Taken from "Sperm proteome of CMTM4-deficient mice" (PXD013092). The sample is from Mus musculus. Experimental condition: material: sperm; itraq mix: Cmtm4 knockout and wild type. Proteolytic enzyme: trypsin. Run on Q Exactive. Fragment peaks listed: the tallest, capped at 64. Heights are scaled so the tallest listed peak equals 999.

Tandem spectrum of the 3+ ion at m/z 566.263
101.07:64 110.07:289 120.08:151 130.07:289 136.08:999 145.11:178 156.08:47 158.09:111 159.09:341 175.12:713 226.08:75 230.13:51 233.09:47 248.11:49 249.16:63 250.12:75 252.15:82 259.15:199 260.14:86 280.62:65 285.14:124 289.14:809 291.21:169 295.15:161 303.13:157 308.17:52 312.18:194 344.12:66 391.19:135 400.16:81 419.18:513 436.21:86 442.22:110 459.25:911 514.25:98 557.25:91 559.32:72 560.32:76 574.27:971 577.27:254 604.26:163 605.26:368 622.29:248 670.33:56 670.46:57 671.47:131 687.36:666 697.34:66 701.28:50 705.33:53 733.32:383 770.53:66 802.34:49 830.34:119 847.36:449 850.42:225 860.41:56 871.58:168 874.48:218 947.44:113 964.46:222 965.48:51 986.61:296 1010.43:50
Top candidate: [iTRAQ4plex]-NC[Carbamidomethyl]WQNYLDFHR
Reliability: confident, 99%
Mods: an iTRAQ 4-plex tag on the N-terminus and carbamidomethylation on C2
Molecular formula: C73[13C]3H105N22[15N]O20S
Calculated mass: 1695.7698 Da
Bond coverage: 10 of 10
Protein's organism: Mus musculus
Observed mass: 1695.767 Da
Explained peaks: 136.08 Y immonium, 574.27 y4, 459.25 y3, 175.12 y1, 687.36 y5, 419.18 b2, 847.36 b5, 733.32 b4, 605.26 b3, 159.09 W immonium, 110.07 H immonium, 577.27 a3, 850.42 y6, 964.46 y7, 259.15 b1, 312.18 y2, 145.11 tag ion, 295.15 y2-NH3, 120.08 F immonium, 391.19 a2, 285.14 int(FH), 830.34 b5-NH3, 947.44 y7-NH3, 158.09 y1-NH3, 442.22 y3-NH3, 557.25 y4-NH3, 400.16 int(DFH), 101.07 Q immonium, 670.33 y5-NH3, 705.33 a4, 230.13 y3++, 1010.43 b6